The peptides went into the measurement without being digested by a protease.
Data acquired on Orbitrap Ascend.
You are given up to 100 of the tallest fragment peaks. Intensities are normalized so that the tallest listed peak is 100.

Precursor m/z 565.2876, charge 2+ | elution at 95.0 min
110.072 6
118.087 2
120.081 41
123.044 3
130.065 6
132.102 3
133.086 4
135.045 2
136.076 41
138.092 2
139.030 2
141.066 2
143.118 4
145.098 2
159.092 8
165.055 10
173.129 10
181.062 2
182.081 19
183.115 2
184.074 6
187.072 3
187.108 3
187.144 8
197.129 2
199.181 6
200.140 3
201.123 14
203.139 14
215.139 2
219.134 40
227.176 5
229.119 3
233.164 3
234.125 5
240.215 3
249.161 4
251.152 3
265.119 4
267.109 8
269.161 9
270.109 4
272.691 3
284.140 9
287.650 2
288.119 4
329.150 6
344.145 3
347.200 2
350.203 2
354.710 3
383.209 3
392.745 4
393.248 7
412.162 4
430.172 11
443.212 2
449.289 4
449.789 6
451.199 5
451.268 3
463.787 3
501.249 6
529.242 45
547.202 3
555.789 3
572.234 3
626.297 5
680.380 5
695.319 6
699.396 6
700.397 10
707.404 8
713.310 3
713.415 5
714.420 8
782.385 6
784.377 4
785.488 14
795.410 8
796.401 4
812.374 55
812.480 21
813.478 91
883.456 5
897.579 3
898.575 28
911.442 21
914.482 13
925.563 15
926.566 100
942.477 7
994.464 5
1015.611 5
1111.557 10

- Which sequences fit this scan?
  HEYVPWVTV [high]

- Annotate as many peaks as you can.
  110.072 is imm(H); 118.087 is y1+; 136.076 is imm(Y); 159.092 is imm(W); 201.123 is y2-H2O+; 219.134 is y2+; 267.109 is b2+; 383.209 is int. VPW; 412.162 is b3-H2O+; 430.172 is b3+; 501.249 is a4+; 529.242 is b4+; 626.297 is b5+; 700.397 is y6+; 784.377 is a6+; 812.374 is b6+; 911.442 is b7+

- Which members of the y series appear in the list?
  y1, y2 and y6.

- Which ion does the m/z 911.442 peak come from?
  The ion b7+ gives the peak at m/z 911.442; it corresponds to the first 7 residues (HEYVPWV), charge 1+.